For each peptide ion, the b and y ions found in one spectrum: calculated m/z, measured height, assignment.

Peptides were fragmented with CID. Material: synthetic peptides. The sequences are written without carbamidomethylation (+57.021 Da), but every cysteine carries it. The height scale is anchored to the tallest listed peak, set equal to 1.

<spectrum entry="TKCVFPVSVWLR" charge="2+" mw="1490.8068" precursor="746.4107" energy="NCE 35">
<ions>
<Peak moz="230.150" I="0.06" ion="b2"/>
<Peak moz="288.203" I="0.01" ion="y2"/>
<Peak moz="390.181" I="0.13" ion="b3"/>
<Peak moz="416.723" I="0.06" ion="b7²⁺"/>
<Peak moz="474.282" I="0.08" ion="y3"/>
<Peak moz="489.249" I="0.18" ion="b4"/>
<Peak moz="502.290" I="0.01" ion="y8²⁺"/>
<Peak moz="573.351" I="0.03" ion="y4"/>
<Peak moz="602.813" I="0.01" ion="b10²⁺"/>
<Peak moz="631.839" I="0.02" ion="y10²⁺"/>
<Peak moz="636.317" I="0.37" ion="b5"/>
<Peak moz="660.383" I="0.09" ion="y5"/>
<Peak moz="695.887" I="0.06" ion="y11²⁺"/>
<Peak moz="733.370" I="0.02" ion="b6"/>
<Peak moz="759.451" I="0.03" ion="y6"/>
<Peak moz="832.439" I="0.06" ion="b7"/>
<Peak moz="856.504" I="1.00" ion="y7"/>
<Peak moz="919.471" I="0.02" ion="b8"/>
<Peak moz="1003.572" I="0.69" ion="y8"/>
<Peak moz="1018.539" I="0.06" ion="b9"/>
<Peak moz="1102.641" I="0.30" ion="y9"/>
<Peak moz="1204.618" I="0.01" ion="b10"/>
<Peak moz="1262.671" I="0.51" ion="y10"/>
<Peak moz="1317.702" I="0.02" ion="b11"/>
</ions>
</spectrum>

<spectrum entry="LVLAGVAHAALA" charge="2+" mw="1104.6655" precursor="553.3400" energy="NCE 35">
<ions>
<Peak moz="203.139" I="0.07" ion="y2"/>
<Peak moz="213.160" I="0.05" ion="b2"/>
<Peak moz="277.158" I="0.01" ion="y6²⁺"/>
<Peak moz="326.244" I="0.04" ion="b3"/>
<Peak moz="381.237" I="0.01" ion="b8²⁺"/>
<Peak moz="397.281" I="0.05" ion="b4"/>
<Peak moz="416.756" I="0.18" ion="b9²⁺"/>
<Peak moz="447.264" I="0.10" ion="y10²⁺"/>
<Peak moz="452.274" I="0.27" ion="b10²⁺"/>
<Peak moz="454.302" I="0.05" ion="b5"/>
<Peak moz="482.272" I="0.05" ion="y5"/>
<Peak moz="496.798" I="0.09" ion="y11²⁺"/>
<Peak moz="508.816" I="1.00" ion="b11²⁺"/>
<Peak moz="624.408" I="0.02" ion="b7"/>
<Peak moz="652.378" I="0.03" ion="y7"/>
<Peak moz="709.399" I="0.13" ion="y8"/>
<Peak moz="761.467" I="0.02" ion="b8"/>
<Peak moz="780.436" I="0.06" ion="y9"/>
<Peak moz="832.504" I="0.02" ion="b9"/>
<Peak moz="893.520" I="0.15" ion="y10"/>
<Peak moz="903.541" I="0.49" ion="b10"/>
<Peak moz="992.589" I="0.02" ion="y11"/>
<Peak moz="1016.625" I="0.02" ion="b11"/>
</ions>
</spectrum>

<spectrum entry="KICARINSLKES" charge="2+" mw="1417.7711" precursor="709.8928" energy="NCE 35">
<ions>
<Peak moz="242.186" I="0.01" ion="b2"/>
<Peak moz="363.187" I="0.05" ion="y3"/>
<Peak moz="371.723" I="0.01" ion="b6²⁺"/>
<Peak moz="428.745" I="0.01" ion="b7²⁺"/>
<Peak moz="472.261" I="0.03" ion="b8²⁺"/>
<Peak moz="473.254" I="0.01" ion="b4"/>
<Peak moz="476.271" I="0.02" ion="y4"/>
<Peak moz="509.288" I="0.02" ion="y9²⁺"/>
<Peak moz="528.803" I="0.09" ion="b9²⁺"/>
<Peak moz="563.304" I="0.05" ion="y5"/>
<Peak moz="589.303" I="0.10" ion="y10²⁺"/>
<Peak moz="592.850" I="0.40" ion="b10²⁺"/>
<Peak moz="629.355" I="0.09" ion="b5"/>
<Peak moz="645.845" I="0.15" ion="y11²⁺"/>
<Peak moz="657.372" I="1.00" ion="b11²⁺"/>
<Peak moz="677.346" I="0.15" ion="y6"/>
<Peak moz="742.439" I="0.03" ion="b6"/>
<Peak moz="790.430" I="0.02" ion="y7"/>
<Peak moz="856.482" I="0.07" ion="b7"/>
<Peak moz="943.514" I="0.08" ion="b8"/>
<Peak moz="946.532" I="0.02" ion="y8"/>
<Peak moz="1017.569" I="0.02" ion="y9"/>
<Peak moz="1056.598" I="0.20" ion="b9"/>
<Peak moz="1177.599" I="0.08" ion="y10"/>
<Peak moz="1184.693" I="0.04" ion="b10"/>
<Peak moz="1290.683" I="0.02" ion="y11"/>
</ions>
</spectrum>

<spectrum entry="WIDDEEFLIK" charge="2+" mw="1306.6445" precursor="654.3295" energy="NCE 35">
<ions>
<Peak moz="260.197" I="0.04" ion="y2"/>
<Peak moz="300.171" I="0.13" ion="b2"/>
<Peak moz="373.281" I="0.04" ion="y3"/>
<Peak moz="415.198" I="0.02" ion="b3"/>
<Peak moz="520.349" I="0.07" ion="y4"/>
<Peak moz="530.225" I="0.02" ion="b4"/>
<Peak moz="778.435" I="0.05" ion="y6"/>
<Peak moz="788.310" I="0.01" ion="b6"/>
<Peak moz="893.461" I="0.10" ion="y7"/>
<Peak moz="1008.488" I="1.00" ion="y8"/>
<Peak moz="1048.462" I="0.03" ion="b8"/>
<Peak moz="1121.573" I="0.06" ion="y9"/>
<Peak moz="1161.546" I="0.05" ion="b9"/>
</ions>
</spectrum>